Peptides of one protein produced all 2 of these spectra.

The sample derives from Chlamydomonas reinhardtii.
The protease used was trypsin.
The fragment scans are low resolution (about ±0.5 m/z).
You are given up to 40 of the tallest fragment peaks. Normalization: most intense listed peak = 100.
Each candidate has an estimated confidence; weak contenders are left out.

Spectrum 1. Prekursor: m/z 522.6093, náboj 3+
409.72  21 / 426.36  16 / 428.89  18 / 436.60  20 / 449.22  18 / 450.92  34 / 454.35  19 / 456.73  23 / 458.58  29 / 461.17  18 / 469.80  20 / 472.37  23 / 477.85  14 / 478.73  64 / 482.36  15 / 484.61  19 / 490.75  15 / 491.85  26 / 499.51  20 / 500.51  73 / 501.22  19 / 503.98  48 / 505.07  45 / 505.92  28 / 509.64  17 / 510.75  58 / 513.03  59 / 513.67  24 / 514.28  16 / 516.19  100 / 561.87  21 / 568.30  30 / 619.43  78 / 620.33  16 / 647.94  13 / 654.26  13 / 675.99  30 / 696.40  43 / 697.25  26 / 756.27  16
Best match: GGTIDLHGRPATQSR [firm, 99%]
Peak assignments: 561.87: y10(2+) | 619.43: y11(2+) +D | 675.99: y12(2+) +I | 503.98: y14(3+) +GT | 454.35: b9(2+) | 696.40: b14(2+)

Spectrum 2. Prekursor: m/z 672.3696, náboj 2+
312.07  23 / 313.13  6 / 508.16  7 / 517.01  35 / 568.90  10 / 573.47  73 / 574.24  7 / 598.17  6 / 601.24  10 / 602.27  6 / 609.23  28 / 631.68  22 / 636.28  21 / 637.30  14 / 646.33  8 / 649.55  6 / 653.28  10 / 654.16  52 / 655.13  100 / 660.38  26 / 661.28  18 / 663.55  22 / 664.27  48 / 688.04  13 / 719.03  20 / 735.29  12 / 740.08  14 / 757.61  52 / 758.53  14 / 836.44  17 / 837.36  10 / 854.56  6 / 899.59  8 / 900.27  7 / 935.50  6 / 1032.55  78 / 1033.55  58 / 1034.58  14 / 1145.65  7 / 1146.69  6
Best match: TPLPVTVFQEGR [firm, 99%]
Peak assignments: 636.28: y5 | 735.29: y6 +V | 836.44: y7 +T | 935.50: y8 +V | 1032.55: y9 +P | 517.01: y9(2+) | 1145.65: y10 +L | 573.47: y10(2+) | 312.07: b3 +TPL | 508.16: b5 +PV | 609.23: b6 +T | 663.55: p-H2O(2+) | 664.27: p-NH3(2+) | 1033.55: y9 M+1 | 1146.69: y10 M+1

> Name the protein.
Fibrocystin-L (CHLRE_07g340450v5, A0A2K3DKH4).